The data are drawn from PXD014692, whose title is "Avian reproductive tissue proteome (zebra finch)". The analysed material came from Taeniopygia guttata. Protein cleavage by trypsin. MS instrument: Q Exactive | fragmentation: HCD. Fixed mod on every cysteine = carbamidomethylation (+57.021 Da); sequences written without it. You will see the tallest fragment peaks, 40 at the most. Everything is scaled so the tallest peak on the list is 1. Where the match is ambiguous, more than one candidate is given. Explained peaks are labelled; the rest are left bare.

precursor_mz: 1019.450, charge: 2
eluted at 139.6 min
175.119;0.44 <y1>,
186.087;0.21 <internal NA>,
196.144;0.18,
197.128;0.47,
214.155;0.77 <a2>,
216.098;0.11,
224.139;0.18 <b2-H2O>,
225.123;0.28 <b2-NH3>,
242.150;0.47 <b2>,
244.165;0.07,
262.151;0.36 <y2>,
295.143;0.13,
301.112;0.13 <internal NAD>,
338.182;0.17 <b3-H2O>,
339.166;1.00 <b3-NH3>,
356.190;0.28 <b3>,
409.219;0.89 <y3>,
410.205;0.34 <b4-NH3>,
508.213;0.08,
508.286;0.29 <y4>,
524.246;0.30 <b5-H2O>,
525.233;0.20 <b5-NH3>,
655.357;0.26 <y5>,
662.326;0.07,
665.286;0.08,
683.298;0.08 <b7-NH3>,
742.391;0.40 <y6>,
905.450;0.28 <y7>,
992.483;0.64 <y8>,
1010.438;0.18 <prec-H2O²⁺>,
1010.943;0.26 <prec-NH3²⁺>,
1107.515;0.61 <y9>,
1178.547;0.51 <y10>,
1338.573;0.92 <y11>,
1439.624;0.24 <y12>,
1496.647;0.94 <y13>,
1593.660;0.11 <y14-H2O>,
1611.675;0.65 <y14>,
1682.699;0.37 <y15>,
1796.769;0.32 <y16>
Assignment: QLNADGTCADSYSFVFSR
Confidence: 99%
Chemical formula: C87H128N24O31S | Explained intensity: 92% | Bonds covered: 16 of 17 | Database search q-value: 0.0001 | Protein's organism: Taeniopygia guttata | Neutral mass: 2036.885 Da | Residues the ladder does not order: Q1-L2